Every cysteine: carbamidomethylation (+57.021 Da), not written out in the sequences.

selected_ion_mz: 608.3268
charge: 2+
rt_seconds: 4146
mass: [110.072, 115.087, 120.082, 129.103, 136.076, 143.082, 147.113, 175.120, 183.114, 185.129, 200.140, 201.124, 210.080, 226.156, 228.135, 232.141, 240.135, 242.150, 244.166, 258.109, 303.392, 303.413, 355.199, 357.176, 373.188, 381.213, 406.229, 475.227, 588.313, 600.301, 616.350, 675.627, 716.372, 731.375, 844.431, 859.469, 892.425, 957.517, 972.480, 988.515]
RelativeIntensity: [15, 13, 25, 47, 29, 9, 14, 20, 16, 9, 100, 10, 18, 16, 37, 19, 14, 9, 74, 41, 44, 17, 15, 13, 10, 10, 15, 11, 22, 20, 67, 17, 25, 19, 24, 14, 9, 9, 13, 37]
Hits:
1. NIEKDPFQPK, very high, 99%
Modified residues: none; Formula: C55H86N14O17; Precursor mass error: +7.8 ppm; Share of listed intensity explained: 55%; Backbone bonds with an ion: 6 of 9; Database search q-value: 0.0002; Precursor neutral mass: 1214.639 Da; Order not shown by the fragments: N1-I2, P6-Q8
Ion assignments:
120.082 → F immonium
129.103 → y1-H2O
147.113 → y1
200.140 → a2
226.156 → y2-H2O
228.135 → b2
244.166 → y2
355.199 → y3-NH3
357.176 → b3
373.188 → internal PFQ
600.301 → b5
616.350 → y5
731.375 → y6
859.469 → y7
972.480 → b8
988.515 → y8

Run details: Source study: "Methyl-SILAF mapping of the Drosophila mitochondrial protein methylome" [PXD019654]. Species sampled: Drosophila melanogaster. enzyme=trypsin. Fragmentation used: HCD.